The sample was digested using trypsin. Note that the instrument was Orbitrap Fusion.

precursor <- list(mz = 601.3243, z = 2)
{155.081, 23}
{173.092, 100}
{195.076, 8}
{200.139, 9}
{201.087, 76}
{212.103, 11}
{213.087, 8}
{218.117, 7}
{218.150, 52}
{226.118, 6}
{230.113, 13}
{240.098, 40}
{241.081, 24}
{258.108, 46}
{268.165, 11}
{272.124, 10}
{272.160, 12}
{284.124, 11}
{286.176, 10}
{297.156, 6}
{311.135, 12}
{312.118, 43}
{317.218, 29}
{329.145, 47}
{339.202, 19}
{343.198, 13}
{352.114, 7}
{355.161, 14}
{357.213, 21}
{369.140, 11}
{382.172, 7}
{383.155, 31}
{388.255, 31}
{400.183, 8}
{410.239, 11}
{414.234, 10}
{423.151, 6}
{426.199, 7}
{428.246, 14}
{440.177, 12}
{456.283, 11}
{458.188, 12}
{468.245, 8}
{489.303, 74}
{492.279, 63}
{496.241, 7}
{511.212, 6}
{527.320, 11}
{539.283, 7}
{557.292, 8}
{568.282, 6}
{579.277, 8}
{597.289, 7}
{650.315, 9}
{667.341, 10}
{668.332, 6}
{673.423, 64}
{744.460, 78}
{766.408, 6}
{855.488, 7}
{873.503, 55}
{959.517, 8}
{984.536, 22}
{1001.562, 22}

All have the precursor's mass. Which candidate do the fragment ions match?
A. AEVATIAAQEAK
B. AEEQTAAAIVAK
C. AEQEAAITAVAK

The answer is C.

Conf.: very high, 99%
Assignments: 218.15 y2, 317.22 y3, 388.26 y4, 489.30 y5, 673.42 y7, 744.46 y8, 873.50 y9, 1001.56 y10, 201.09 b2, 329.15 b3, 458.19 b4, 200.14 y2-H2O, 855.49 y9-H2O, 428.25 y9-H2O²⁺, 984.54 y10-NH3, 492.28 y10-H2O²⁺, 557.29 y11-NH3²⁺, 311.14 b3-H2O, 312.12 b3-NH3, 440.18 b4-H2O, 511.21 b5-H2O, 173.09 a2, 230.11 internal EQ-CO, 240.10 internal EQ-H2O, 258.11 internal EQ, 268.17 internal AIT-H2O, 272.12 internal EAA, 272.16 internal TAV, 286.18 internal AIT, 343.20 internal TAVA, 357.21 internal AAIT, 400.18 internal QEAA